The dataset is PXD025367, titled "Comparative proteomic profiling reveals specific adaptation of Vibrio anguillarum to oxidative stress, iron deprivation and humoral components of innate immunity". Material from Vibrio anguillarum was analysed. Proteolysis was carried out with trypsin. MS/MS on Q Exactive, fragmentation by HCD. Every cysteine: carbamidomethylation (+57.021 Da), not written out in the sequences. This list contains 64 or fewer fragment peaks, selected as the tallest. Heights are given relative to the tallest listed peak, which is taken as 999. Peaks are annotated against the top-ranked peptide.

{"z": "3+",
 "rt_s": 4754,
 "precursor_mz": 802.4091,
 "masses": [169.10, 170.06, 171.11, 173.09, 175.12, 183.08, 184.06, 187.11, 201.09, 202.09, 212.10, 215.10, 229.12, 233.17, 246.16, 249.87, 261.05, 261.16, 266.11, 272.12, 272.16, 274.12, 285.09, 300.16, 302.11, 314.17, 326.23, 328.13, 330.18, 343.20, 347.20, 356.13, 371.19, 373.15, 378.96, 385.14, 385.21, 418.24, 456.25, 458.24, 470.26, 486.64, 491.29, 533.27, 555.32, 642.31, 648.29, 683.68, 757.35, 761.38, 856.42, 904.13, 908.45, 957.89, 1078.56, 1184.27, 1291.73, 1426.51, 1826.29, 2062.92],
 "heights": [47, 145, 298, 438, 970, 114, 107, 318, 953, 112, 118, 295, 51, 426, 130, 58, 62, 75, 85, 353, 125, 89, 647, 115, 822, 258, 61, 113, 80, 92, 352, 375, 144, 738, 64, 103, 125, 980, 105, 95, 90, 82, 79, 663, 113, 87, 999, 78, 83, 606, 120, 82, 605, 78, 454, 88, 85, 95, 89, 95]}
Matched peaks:
| m/z | ion |
|---|---|
| 648.29 | y6 |
| 418.24 | y4 |
| 175.12 | y1 |
| 201.09 | AE internal |
| 302.11 | b2 |
| 373.15 | b3 |
| 533.27 | y5 |
| 761.38 | y7 |
| 908.45 | y8 |
| 1078.56 | y10 |
| 173.09 | AT internal |
| 233.17 | LF-CO internal |
| 272.12 | GVD internal |
| 347.20 | y3 |
| 187.11 | VD-CO internal |
| 171.11 | IG internal |
| 215.10 | VD internal |
| 314.17 | VDV internal |
| 371.19 | GVDV internal |
| 246.16 | y2 |
| 272.16 | TGL internal |
| 385.21 | IGVD internal |
| 856.42 | b8 |
| 300.16 | DAI internal |
| 183.08 | AE-H2O internal |
| 343.20 | ATGL internal |
| 274.12 | a2 |
| 757.35 | b7 |
| 330.18 | y3-NH3 |
| 261.16 | LF internal |
| 229.12 | LD internal |
Candidates, best first: {"WDAIGVDVVAEATGLFLDDATAR": 0.99}
Matched intensity: 78%
Backbone bonds with an ion: 13 of 22
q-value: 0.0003
Stretches of unproven order: W1-D2, I4-D7, V9-T13, G14-L15